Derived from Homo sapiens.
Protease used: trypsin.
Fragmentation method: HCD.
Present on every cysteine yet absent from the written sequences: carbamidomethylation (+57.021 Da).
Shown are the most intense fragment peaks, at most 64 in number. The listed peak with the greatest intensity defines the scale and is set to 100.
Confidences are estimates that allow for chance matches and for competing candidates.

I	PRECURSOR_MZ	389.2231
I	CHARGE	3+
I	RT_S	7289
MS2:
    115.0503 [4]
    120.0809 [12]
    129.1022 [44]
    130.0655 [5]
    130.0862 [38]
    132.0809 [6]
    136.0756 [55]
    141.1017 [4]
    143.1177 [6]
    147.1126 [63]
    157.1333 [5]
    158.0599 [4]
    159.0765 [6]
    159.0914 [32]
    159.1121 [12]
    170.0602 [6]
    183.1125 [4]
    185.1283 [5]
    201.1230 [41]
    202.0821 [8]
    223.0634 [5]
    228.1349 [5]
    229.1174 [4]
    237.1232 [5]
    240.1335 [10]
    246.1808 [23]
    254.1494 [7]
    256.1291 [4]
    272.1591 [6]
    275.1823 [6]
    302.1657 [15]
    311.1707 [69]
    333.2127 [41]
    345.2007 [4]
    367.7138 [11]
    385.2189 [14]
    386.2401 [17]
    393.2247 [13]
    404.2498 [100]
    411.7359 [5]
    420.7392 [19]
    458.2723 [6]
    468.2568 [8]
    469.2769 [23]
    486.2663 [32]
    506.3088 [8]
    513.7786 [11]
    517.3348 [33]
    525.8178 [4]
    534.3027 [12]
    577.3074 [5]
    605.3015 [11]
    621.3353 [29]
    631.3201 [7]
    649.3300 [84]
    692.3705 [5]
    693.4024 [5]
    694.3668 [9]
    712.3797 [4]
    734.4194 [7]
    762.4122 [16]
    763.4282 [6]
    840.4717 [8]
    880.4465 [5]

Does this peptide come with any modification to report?
None.

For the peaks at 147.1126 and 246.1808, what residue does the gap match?
Gap of 99.0682 observed, consistent with residue mass 99.0684 for valine (V).

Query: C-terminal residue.
Lysine, symbol K.

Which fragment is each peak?
y4 = 404.2498, b5 = 649.3300, y1 = 147.1126, imm(Y) = 136.0756, y1-H2O = 129.1022, y3 = 333.2127, a2 = 201.1230, y1-NH3 = 130.0862, y5 = 517.3348, b4 = 486.2663, a5 = 621.3353, y2 = 246.1808, y8++ = 469.2769, y4-H2O = 386.2401, b6 = 762.4122, b3 = 385.2189, internal LRTY = 534.3027, b4-H2O = 468.2568, b5-H2O = 631.3201, a6 = 734.4194, internal LAS-H2O = 254.1494, a4 = 458.2723, y7-H2O = 763.4282, internal AS = 159.0765, internal LAS = 272.1591, internal LA = 185.1283, internal LA-CO = 157.1333, y9++ = 525.8178, b2 = 229.1174

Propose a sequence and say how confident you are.
DLRTYLASVK
ID confidence: very strong, 99%